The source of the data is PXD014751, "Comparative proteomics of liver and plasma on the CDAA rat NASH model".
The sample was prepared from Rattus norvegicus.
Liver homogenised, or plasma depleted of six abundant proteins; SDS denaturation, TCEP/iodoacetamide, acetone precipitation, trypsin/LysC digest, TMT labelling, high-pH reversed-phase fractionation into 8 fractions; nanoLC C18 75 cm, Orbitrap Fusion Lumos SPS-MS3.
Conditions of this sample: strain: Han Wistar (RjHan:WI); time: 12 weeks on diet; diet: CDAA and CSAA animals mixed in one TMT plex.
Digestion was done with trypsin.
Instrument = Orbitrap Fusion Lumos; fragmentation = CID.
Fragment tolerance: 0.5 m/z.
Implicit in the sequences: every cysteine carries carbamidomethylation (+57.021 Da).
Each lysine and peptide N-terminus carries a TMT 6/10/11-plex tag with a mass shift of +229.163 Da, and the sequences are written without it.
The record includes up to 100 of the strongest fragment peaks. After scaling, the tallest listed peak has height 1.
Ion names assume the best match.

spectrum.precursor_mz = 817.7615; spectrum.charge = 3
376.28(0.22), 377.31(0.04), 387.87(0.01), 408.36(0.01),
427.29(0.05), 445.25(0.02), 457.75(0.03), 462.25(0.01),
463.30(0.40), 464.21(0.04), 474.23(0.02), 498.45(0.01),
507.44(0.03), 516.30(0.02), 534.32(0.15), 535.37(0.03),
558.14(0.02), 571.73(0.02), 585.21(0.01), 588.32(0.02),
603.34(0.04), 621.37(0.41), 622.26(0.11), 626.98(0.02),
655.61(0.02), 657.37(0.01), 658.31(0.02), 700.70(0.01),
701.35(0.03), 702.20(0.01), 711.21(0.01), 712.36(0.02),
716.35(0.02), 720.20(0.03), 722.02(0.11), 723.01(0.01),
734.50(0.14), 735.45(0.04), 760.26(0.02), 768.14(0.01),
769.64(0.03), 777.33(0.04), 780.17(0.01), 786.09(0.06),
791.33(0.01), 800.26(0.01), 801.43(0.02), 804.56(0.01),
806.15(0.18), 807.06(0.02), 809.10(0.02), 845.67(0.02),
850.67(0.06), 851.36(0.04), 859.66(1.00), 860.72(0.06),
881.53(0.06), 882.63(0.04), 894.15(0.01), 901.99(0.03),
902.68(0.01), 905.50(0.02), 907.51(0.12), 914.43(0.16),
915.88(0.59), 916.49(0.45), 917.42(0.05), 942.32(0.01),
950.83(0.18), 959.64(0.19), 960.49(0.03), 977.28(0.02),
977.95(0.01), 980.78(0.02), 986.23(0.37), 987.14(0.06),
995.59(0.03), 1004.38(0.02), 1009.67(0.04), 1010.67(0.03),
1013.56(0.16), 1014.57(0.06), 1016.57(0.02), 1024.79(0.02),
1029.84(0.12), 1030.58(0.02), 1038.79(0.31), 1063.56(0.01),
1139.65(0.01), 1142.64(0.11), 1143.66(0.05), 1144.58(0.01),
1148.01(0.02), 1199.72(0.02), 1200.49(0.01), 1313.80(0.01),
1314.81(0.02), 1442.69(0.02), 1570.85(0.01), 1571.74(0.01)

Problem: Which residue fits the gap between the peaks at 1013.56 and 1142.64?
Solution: The separation is 129.08, consistent with glutamate (E) at residue mass 129.04.

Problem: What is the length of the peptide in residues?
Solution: 18 amino acid residues.

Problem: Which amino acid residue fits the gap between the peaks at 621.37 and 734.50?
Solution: A residue mass of 113.08, that of leucine or isoleucine (L/I), matches the observed gap of 113.13.

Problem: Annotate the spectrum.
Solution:
ion	m/z
y1	376.28
y2	463.30
y3	534.32
y4	621.37
y5	734.50
y6	881.53
y7	1009.67
y12(2+)	769.64
b4	701.35
b6	914.43
b7	1013.56
b8	1142.64
b11	1442.69
b11(2+)	722.02
b12(2+)	786.09
b13(2+)	859.66
b14(2+)	915.88
b15(2+)	959.64
b17(2+)	1038.79
y3-18	516.30
y4-18	603.34
b16-18(2+)	986.23
b15-18(2+) or b15-17(2+)	950.83
y1 13C	377.31
y2 13C	464.21
y3 13C	535.37
y4 13C	622.26
b4 13C	702.20
y5 13C	735.45
y6 13C	882.63
b7 13C	1014.57
b8 13C	1143.66

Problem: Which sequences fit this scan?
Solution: EDNINVVEGNEQFISASK
Estimated probability: 0.99

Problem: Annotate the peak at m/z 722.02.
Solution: The ion b11(2+) accounts for m/z 722.02: the first 11 residues (EDNINVVEGNE), charge 2+.

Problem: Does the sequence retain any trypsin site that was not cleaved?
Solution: Missed cleavages: none.

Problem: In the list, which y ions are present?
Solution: y1, y2, y3, y4, y5, y6, y7 and y12.

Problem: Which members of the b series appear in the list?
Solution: b4, b6, b7, b8, b11, b12, b13, b14, b15 and b17.